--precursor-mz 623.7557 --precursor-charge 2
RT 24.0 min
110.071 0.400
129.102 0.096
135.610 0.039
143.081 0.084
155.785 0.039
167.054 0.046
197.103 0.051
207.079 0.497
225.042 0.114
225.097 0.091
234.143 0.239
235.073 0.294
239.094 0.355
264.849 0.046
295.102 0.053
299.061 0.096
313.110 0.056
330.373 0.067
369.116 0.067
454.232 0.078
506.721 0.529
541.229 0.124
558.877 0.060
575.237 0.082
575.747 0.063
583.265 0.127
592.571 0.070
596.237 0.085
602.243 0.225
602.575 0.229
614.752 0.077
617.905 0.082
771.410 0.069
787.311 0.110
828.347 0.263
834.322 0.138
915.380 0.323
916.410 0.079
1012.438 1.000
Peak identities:
234.14,y2
454.23,y4
583.27,y5
828.35,y7
915.38,y8
1012.44,y9
506.72,y9^2+
235.07,b2
129.10,y1-H2O
541.23,y10-H2O^2+
207.08,a2
614.75,precursor-H2O^2+
Candidates:
- M[Oxidation]SPSNMEGYSK (99%)
Modified residues: oxidation on M1; Chemical formula: C50H79N13O20S2; Monoisotopic mass: 1245.5006 Da; Precursor mass error: -3.0 ppm; Share of listed intensity explained: 56%; Bonds covered: 6 of 10; From protein: Coxsackievirus and adenovirus receptor (CXADR, P78310); Location: 305-315; Species: Homo sapiens; Measured neutral mass: 1245.497 Da; Order not shown by the fragments: M1-S2, N5-M6, G8-Y9, S10-K11

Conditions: The sample derives from Homo sapiens. For these spectra the fragmentation method was HCD.